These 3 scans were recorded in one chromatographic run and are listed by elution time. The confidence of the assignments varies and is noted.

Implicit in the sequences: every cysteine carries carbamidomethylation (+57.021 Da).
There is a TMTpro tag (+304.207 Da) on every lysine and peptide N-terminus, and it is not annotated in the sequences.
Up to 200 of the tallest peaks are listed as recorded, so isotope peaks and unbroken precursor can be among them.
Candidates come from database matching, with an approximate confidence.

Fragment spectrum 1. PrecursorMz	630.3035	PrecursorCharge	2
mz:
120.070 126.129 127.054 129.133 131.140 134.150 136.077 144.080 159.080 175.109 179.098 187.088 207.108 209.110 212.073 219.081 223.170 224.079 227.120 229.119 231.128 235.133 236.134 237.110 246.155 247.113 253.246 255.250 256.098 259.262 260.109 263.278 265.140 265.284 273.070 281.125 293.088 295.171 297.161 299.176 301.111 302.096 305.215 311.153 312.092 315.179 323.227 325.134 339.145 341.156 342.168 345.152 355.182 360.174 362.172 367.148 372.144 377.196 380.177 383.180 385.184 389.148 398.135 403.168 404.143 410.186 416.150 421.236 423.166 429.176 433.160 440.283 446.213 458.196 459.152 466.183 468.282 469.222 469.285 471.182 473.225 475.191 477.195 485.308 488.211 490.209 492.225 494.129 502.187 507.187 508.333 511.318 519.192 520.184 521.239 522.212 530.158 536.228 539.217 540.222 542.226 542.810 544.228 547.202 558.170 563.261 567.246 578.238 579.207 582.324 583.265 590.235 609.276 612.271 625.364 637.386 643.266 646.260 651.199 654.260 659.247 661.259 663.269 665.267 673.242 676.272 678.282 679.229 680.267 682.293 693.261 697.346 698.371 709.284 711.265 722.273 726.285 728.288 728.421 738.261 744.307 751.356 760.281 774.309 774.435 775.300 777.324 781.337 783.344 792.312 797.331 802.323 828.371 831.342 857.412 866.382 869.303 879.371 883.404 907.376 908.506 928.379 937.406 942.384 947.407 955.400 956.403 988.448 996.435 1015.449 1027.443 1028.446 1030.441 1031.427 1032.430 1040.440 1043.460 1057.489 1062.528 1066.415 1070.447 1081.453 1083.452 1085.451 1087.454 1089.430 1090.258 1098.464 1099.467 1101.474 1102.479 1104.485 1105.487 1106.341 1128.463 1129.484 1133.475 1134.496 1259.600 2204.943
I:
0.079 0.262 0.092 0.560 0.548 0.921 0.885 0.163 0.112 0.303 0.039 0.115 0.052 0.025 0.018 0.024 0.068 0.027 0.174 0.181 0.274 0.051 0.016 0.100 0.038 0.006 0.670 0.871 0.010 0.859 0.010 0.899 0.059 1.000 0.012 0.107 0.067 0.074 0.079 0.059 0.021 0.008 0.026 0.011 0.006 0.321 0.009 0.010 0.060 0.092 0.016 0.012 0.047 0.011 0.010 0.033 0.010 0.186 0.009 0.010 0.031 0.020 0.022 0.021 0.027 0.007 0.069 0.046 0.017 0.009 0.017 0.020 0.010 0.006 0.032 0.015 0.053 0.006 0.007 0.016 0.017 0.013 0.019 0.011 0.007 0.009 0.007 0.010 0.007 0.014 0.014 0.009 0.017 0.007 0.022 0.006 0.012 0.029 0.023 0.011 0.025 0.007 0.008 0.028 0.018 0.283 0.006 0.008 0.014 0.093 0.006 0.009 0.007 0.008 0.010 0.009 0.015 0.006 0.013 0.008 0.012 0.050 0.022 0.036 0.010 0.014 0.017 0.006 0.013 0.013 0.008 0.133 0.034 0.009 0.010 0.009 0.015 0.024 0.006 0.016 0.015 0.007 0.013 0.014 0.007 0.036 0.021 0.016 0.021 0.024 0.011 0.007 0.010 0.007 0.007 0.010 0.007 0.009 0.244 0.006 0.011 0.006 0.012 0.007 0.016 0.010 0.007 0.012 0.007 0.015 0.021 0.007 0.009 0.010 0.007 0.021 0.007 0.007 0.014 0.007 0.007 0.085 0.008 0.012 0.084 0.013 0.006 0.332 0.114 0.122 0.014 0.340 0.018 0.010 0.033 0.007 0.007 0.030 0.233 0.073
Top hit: unknown

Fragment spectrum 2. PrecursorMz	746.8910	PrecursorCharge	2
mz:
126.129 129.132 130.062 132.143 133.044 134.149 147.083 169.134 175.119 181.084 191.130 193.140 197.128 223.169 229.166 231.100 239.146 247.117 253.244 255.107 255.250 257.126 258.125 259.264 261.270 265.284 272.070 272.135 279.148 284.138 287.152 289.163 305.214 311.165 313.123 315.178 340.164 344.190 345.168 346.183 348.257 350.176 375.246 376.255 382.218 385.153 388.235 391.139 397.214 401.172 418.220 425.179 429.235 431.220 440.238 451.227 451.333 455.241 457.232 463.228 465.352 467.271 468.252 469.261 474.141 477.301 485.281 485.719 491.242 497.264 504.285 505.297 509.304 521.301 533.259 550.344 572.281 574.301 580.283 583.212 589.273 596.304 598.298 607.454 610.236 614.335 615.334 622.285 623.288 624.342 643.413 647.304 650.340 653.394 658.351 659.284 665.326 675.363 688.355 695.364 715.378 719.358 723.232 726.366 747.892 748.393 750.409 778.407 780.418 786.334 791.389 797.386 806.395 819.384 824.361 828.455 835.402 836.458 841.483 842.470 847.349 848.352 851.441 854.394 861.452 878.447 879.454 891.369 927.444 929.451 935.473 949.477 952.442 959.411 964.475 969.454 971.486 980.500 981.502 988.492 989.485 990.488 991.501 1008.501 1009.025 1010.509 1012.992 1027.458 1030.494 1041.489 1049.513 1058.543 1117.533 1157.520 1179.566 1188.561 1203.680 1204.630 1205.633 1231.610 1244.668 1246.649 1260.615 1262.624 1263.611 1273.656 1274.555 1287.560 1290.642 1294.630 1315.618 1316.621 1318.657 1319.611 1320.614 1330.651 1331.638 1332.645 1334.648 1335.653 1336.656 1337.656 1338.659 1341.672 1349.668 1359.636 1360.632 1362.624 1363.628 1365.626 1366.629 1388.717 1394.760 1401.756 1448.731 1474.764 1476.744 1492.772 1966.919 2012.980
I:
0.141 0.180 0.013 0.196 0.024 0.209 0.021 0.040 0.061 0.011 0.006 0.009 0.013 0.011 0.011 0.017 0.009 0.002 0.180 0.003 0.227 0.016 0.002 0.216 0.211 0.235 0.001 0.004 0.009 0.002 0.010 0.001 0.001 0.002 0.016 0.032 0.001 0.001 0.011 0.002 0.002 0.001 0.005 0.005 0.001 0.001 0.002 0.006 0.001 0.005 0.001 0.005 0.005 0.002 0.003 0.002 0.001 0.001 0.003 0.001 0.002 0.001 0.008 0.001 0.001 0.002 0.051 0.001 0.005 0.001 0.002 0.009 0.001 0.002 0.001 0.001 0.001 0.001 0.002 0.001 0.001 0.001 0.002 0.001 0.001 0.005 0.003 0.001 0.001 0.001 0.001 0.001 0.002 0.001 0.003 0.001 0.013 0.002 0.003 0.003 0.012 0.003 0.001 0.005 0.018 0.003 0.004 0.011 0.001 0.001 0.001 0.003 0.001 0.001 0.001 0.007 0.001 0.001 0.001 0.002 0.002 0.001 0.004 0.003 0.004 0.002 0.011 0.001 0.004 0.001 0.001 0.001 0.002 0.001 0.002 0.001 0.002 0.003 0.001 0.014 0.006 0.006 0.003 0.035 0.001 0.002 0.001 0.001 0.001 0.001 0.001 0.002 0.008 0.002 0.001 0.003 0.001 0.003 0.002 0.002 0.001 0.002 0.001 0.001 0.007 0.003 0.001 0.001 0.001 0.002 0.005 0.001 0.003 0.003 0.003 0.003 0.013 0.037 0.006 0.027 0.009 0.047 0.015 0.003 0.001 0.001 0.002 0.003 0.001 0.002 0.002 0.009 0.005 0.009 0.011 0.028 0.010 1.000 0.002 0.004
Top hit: AECLTEPVNR (confidence 0.90)
Theoretical neutral mass: 1491.7676 Da; Cleavages seen: 9 of 9; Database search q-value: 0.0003
Identified fragments: 126.129 -> reporter ion, 129.132 -> reporter ion, 132.143 -> reporter ion, 133.044 -> imm C(cam), 134.149 -> reporter ion, 175.119 -> y1, 272.135 -> y2-NH3, 289.163 -> y2, 305.214 -> cleaved tag, 348.257 -> a1, 376.255 -> b1, 388.235 -> y3, 467.271 -> y4-H2O, 468.252 -> y4-NH3, 477.301 -> a2, 485.281 -> y4, 505.297 -> b2, 596.304 -> y5-H2O, 614.335 -> y5, 615.334 -> y5+i, 647.304 -> b3-H2O, 665.326 -> b3, 715.378 -> y6, 778.407 -> b4, 828.455 -> y7, 861.452 -> b5-H2O, 879.454 -> b5, 980.500 -> a6, 981.502 -> a6+i, 988.492 -> y8, 990.488 -> b6-H2O, 1008.501 -> b6, 1117.533 -> y9, 1204.630 -> b8, 1205.633 -> b8+i, 1318.657 -> b9, 1492.772 -> parent

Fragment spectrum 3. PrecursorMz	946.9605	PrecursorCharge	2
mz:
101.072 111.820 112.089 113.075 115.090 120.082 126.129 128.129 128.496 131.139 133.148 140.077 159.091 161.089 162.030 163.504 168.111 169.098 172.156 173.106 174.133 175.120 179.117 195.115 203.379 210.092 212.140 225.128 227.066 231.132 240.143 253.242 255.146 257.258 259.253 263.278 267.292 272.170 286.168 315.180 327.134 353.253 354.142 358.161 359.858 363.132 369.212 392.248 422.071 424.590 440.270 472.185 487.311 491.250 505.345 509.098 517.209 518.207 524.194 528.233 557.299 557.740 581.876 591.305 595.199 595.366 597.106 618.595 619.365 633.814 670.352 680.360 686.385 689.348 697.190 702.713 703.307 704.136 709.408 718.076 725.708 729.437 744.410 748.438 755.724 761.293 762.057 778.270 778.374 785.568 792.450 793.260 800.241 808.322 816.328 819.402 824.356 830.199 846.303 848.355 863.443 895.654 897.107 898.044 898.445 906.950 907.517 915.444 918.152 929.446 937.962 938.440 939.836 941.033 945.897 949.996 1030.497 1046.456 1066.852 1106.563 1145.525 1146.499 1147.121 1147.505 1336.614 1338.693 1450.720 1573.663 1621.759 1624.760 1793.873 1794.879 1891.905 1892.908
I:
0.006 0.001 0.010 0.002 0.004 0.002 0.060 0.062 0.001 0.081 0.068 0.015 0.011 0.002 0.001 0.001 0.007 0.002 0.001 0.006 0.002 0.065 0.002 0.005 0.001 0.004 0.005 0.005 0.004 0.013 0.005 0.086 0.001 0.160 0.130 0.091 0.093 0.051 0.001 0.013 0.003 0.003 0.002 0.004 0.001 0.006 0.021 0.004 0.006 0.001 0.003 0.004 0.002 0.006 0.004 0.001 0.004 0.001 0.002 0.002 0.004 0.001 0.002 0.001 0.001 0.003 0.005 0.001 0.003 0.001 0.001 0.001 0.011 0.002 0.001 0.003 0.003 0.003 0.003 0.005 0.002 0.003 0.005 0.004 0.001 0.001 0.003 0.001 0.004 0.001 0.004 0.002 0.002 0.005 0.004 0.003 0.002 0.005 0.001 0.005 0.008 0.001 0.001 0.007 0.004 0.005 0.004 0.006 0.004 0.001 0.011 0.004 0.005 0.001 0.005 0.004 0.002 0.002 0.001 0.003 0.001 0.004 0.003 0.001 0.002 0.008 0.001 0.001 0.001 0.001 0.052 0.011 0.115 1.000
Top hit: SLNEDTQDELGDPR (confidence 0.60); something else (confidence 0.40)
Identified fragments: 101.072 -> imm Q, 126.129 -> reporter ion, 128.129 -> reporter ion, 131.139 -> reporter ion, 133.148 -> reporter ion, 175.120 -> y1, 255.146 -> y2-NH3, 272.170 -> y2, 392.248 -> b1, 487.311 -> b2-H2O, 557.299 -> y5, 619.365 -> b3, 863.443 -> b5, 929.446 -> y8, 937.962 -> parent-H2O(2+), 938.440 -> parent-NH3(2+), 1030.497 -> y9, 1145.525 -> y10, 1336.614 -> b9, 1621.759 -> b12, 1892.908 -> parent

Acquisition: Species: Cricetulus griseus. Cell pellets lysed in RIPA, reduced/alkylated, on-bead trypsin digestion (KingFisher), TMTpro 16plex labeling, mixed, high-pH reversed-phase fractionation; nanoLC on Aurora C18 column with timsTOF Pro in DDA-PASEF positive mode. Conditions of this sample: run type: fraction series; strain: CHO-K1 GS; material: cells; extract: tryptic peptides, high pH reversed-phase fraction; fraction: fraction 1. Digestion protease: trypsin. The experiment used timsTOF Pro as its mass spectrometer.